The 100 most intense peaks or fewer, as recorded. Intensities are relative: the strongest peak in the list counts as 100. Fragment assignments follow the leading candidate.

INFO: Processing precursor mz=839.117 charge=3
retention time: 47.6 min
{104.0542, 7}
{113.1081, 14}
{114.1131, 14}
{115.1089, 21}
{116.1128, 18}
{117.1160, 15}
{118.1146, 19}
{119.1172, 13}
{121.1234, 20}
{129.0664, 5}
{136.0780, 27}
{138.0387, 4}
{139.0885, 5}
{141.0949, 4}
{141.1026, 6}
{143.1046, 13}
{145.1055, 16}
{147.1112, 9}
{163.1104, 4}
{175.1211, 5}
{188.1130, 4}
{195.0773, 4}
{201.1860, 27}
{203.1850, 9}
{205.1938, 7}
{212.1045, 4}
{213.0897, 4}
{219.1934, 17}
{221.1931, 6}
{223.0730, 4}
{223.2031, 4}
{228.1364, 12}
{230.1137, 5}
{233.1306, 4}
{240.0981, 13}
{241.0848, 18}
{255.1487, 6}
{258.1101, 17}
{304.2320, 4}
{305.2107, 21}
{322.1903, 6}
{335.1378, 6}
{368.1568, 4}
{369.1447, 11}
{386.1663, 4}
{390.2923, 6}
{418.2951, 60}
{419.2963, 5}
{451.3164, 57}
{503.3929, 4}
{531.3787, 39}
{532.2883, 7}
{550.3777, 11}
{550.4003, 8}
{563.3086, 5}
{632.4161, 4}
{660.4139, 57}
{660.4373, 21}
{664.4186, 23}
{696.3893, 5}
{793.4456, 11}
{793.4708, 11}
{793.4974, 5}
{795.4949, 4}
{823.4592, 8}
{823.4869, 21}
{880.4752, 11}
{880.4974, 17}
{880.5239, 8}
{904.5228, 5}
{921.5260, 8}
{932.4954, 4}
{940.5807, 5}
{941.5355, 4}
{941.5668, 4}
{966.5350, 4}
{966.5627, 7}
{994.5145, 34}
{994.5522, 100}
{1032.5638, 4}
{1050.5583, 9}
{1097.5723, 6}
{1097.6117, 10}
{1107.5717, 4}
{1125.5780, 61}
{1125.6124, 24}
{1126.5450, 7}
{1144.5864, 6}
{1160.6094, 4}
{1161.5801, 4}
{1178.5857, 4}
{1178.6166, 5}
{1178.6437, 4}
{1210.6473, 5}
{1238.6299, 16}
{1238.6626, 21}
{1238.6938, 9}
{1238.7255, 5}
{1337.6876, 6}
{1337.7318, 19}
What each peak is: immonium M = 104.0542, reporter ion = 113.1081, reporter ion = 114.1131, reporter ion = 115.1089, reporter ion = 116.1128, reporter ion = 117.1160, reporter ion = 118.1146, reporter ion = 119.1172, immonium Y = 136.0780, intact tag = 305.2107, internal QEQ-H2O = 368.1568, internal QEQ = 386.1663, a1 = 390.2923, b1 = 418.2951, b1 isotope = 419.2963, y1 = 451.3164, a2 = 503.3929, b2 = 531.3787, y2 = 550.3777, a3 = 632.4161, b3 = 660.4139, y3 = 664.4186, y4 = 793.4708, b4 = 823.4869, b5 = 880.4974, y5 = 921.5260, b6 = 994.5522, y6-H2O = 1032.5638, y6 = 1050.5583, b7-H2O = 1107.5717, b7 = 1125.5780, y7-H2O = 1160.6094, y7-NH3 = 1161.5801, y7 = 1178.6437, b8 = 1238.6626, b9 = 1337.7318
Best candidate: [iTRAQ8plex]-LLEYGNMLVQEQENVK[iTRAQ8plex] - 0.99
Calculated mass: 2514.3613 Da
Cleavages seen: 15 of 15
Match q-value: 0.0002
Order not fixed by the main ion series: none

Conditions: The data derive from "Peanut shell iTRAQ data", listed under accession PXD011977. Taxonomy: Arachis hypogaea. The sample: run type: fraction series; material: shell; extract: high-pH reversed-phase peptide fraction; itraq channels: mixed treatment conditions. Digest: trypsin. Spectra were acquired on TripleTOF 5600.